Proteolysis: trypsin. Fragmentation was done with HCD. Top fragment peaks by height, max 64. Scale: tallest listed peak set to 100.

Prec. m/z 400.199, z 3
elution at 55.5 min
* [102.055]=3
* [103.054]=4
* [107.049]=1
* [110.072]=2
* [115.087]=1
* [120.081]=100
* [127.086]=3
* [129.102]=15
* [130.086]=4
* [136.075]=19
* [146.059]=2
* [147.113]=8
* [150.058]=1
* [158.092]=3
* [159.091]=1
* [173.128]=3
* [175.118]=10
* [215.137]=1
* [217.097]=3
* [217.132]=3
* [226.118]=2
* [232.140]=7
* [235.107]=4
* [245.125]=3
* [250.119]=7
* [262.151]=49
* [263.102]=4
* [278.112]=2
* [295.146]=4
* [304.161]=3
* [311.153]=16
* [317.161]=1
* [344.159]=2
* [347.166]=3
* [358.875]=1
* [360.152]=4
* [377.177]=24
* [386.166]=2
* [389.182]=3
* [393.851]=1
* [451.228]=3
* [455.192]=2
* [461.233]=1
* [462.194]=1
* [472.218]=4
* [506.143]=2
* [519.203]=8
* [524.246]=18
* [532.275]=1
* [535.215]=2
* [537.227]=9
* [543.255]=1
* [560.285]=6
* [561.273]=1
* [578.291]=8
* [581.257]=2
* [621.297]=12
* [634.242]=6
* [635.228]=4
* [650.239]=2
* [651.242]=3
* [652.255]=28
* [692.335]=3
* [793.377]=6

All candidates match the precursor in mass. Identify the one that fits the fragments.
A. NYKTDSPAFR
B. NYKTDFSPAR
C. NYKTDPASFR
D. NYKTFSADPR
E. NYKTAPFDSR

Chosen: E (NYKTAPFDSR).

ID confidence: firm, 99%
Labelled peaks: 175.118 (y1 +R) | 262.151 (y2 +S) | 377.177 (y3 +D) | 524.246 (y4 +F) | 621.297 (y5 +P) | 311.153 (y5^2) | 692.335 (y6 +A) | 793.377 (y7 +T) | 278.112 (b2 +NY) | 578.291 (b5 +KTA) | 158.092 (y1-NH3) | 245.125 (y2-NH3) | 360.152 (y3-NH3) | 389.182 (b3-NH3) | 560.285 (b5-H2O) | 250.119 (a2) | 235.107 (int. FD-CO) | 263.102 (int. FD) | 120.081 (F immonium) | 136.075 (Y immonium)